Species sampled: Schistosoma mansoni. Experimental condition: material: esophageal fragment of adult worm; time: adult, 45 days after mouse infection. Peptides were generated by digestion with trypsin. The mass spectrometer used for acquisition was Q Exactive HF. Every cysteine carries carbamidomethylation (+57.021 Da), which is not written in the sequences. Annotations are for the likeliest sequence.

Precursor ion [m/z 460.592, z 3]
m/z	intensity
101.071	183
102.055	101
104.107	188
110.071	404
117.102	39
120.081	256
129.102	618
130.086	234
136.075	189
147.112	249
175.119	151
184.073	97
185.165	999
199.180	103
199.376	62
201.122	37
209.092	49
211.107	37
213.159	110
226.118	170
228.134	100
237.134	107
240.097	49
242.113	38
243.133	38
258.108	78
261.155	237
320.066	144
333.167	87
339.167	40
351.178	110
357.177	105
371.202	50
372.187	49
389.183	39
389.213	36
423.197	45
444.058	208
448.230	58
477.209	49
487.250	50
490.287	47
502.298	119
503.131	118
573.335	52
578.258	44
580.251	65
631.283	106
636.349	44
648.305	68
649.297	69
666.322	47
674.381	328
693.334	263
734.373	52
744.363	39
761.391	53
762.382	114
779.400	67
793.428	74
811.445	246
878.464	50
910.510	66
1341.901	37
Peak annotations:
147.11	y1 +K
261.16	y2 +N
389.21	y3 +Q
502.30	y4 +L
573.34	y5 +A
674.38	y6 +T
811.45	y7 +H
910.51	y8 +V
213.16	b2 +LV
878.46	b8
129.10	y1-H2O
130.09	y1-NH3
371.20	y3-H2O
372.19	y3-NH3
793.43	y7-H2O
185.17	a2
339.17	internal VQE-H2O
357.18	internal VQE
101.07	imm Q
102.06	imm E
110.07	imm H
Top candidate: LVQEVHTALQNK
Confidence in the match: 0.99
PTMs: none
Molecular formula: C60H102N18O19
Matched intensity: 53%
Bond coverage: 9 of 11
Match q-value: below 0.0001
From protein: F-actin-capping protein subunit beta (A0A5K4F8V1)
Protein positions: 296-307
Species: Schistosoma mansoni
Order taken from the database: L1-V2, Q3-E4